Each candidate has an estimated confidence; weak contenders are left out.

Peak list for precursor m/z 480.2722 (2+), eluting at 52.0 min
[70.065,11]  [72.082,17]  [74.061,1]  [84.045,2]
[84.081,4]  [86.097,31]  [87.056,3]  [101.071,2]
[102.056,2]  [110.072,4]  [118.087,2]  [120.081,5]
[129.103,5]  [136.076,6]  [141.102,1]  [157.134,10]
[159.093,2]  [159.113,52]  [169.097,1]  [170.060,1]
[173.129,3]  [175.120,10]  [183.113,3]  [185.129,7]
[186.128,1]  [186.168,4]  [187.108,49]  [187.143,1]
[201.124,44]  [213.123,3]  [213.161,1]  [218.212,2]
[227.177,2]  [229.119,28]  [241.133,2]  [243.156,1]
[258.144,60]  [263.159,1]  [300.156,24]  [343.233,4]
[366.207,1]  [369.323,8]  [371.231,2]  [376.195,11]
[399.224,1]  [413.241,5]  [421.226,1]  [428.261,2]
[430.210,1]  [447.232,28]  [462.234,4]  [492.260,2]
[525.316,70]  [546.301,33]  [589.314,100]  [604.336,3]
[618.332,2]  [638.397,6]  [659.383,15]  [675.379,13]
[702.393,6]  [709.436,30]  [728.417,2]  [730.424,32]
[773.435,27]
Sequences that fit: {"SVALPAVM(+15.99)R": "99%"}
PTMs: oxidation on M8
Molecular formula: C41H74N12O12S
Calculated mass: 958.5270 Da
Protein's organism: Homo sapiens
Residues the ladder does not order: S1-V2
Interpreted peaks: 70.065 -> imm P | 72.082 -> imm V | 86.097 -> imm L/I | 157.134 -> int AL-CO | 159.113 -> a(2) | 169.097 -> b(2)-H2O | 175.120 -> y(1) | 185.129 -> int AL | 187.108 -> b(2) | 258.144 -> b(3) | 343.233 -> a(4) | 371.231 -> b(4) | 421.226 -> y(3) | 428.261 -> y(4)-CH4SO | 492.260 -> y(4) | 525.316 -> y(5)-CH4SO | 589.314 -> y(5) | 638.397 -> b(7) | 702.393 -> y(6) | 709.436 -> y(7)-CH4SO | 773.435 -> y(7)

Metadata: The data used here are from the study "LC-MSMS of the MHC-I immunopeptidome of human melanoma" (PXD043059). Sample species: Homo sapiens. Experimental condition: extract: MHC class I immunoprecipitated peptides. Enzyme: none (no digestion step). The peptides were measured on orbitrap.